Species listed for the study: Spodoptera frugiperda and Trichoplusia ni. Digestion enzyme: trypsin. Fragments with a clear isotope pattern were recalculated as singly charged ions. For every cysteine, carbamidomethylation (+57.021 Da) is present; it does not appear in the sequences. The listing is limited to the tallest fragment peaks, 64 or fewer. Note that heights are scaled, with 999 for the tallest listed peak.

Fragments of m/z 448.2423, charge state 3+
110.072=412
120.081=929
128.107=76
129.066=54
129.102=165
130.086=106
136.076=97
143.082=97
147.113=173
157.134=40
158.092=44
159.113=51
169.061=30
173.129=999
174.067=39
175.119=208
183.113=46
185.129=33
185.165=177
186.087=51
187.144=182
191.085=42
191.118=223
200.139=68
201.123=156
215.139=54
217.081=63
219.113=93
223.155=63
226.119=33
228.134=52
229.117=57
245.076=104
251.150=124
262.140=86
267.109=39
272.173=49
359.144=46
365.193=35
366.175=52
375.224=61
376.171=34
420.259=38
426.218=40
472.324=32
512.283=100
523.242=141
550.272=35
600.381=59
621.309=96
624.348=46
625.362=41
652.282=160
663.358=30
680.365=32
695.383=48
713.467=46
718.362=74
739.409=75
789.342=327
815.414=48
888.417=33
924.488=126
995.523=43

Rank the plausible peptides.
SIFAGQNLHLDK
Match confidence: secure

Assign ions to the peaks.
147.113: y1
262.140: y2
375.224: y3
512.283: y4
625.362: y5
739.409: y6
924.488: y8
995.523: y9
201.123: b2
129.102: y1-H2O
130.086: y1-NH3
183.113: b2-H2O
173.129: a2
129.066: int(AG)
158.092: int(GQ-CO)
186.087: int(GQ)
191.118: int(FA-CO)
200.139: int(NL-CO)
219.113: int(FA)
223.155: int(LH-CO)
228.134: int(NL)
229.117: int(LD)
251.150: int(LH)
365.193: int(NLH)
366.175: int(HLD)
110.072: imm H
120.081: imm F